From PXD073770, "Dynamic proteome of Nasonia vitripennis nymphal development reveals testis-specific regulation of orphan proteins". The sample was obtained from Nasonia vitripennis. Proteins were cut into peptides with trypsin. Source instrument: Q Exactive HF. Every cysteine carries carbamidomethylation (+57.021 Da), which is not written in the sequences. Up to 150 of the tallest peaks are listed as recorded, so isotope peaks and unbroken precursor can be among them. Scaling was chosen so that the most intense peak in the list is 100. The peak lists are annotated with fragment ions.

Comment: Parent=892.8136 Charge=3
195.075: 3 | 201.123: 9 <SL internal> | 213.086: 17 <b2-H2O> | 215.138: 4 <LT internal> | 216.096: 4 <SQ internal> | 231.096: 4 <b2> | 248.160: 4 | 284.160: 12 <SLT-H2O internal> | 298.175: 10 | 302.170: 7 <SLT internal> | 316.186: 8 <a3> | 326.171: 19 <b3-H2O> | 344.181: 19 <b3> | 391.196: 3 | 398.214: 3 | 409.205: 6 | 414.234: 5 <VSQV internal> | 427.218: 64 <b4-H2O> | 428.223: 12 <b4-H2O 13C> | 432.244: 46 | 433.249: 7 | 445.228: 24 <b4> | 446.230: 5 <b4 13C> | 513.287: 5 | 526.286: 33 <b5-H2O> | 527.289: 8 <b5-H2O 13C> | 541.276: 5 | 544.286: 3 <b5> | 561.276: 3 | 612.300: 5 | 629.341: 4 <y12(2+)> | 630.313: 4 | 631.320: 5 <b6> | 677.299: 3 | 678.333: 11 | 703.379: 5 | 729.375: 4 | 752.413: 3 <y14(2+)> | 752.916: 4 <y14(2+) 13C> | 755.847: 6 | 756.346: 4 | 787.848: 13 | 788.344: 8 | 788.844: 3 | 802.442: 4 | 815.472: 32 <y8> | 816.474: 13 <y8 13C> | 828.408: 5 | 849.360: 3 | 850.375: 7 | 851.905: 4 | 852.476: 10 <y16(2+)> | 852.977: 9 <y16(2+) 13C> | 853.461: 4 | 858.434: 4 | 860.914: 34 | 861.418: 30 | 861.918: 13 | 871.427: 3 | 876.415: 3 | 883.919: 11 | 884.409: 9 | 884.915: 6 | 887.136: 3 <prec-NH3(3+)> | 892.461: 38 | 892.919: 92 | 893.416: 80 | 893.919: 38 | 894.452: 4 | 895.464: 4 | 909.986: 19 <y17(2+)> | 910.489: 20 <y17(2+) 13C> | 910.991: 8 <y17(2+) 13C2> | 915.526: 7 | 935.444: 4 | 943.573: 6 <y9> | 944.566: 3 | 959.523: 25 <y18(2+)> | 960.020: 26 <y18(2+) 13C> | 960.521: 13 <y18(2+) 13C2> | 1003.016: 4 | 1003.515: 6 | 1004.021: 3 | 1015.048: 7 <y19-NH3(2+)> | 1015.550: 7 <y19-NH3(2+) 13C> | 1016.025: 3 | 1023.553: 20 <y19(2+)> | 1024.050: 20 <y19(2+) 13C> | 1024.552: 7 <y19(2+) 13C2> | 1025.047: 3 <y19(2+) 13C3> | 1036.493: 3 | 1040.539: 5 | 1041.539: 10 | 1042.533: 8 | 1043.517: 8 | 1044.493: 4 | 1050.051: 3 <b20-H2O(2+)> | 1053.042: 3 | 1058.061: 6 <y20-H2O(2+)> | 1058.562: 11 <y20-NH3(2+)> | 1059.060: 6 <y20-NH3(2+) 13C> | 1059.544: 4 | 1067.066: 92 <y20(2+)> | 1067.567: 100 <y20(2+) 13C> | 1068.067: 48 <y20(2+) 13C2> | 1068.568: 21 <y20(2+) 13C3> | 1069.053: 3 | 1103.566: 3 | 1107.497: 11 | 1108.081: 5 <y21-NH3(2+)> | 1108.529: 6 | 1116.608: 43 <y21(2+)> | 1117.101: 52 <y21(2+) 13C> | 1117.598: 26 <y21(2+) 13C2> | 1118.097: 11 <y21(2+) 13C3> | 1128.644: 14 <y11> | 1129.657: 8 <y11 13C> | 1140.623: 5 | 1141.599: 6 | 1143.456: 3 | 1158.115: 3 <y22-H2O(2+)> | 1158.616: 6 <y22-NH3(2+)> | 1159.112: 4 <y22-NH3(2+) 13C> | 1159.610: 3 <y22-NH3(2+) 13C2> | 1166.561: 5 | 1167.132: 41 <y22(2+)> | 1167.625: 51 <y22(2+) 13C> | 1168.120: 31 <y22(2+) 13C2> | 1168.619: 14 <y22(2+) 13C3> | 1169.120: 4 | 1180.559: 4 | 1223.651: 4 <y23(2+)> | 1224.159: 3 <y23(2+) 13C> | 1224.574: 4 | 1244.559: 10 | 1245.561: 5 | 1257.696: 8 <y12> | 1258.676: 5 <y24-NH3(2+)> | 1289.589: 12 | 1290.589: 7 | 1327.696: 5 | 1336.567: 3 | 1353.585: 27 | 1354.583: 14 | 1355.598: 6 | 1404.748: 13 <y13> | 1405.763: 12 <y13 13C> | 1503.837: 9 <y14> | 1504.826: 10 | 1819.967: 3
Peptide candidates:
- (+42.01)-TSLTVSQVDTVVFEGQKPGTSGLRK - high, 99%
PTMs: acetylation on the N-terminus
Calculated monoisotopic mass: 2675.4130 Da
Precursor error: +2.2 ppm
Intensity explained: 60%
Bond coverage: 14 of 24
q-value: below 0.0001
Protein: phosphoglucomutase (alpha-D-glucose-1,6-bisphosphate-dependent) (100124235, A0A7M7LMW8)
Protein positions: 2-26
Measured neutral mass: 2675.419 Da